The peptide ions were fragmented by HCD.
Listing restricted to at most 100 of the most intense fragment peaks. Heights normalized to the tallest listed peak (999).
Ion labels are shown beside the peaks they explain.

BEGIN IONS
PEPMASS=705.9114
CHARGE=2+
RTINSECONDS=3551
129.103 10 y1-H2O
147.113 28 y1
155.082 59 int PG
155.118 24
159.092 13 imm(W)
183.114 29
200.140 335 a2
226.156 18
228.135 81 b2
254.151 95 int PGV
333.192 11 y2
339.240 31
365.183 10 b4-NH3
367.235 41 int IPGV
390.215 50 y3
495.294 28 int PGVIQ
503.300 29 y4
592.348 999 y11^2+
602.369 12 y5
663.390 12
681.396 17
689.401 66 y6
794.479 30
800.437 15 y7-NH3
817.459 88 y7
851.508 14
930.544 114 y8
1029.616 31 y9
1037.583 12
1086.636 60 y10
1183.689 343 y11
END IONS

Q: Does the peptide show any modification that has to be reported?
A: No.

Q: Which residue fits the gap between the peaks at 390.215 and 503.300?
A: Measured gap 113.085 versus residue mass 113.084: a match to leucine or isoleucine (L/I).

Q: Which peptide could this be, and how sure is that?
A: NIPGVIQSVIGWK
ID confidence: 99%

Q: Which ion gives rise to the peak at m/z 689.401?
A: The ion at m/z 689.401 is y6, corresponding to the last 6 residues (SVIGWK), charge 1+.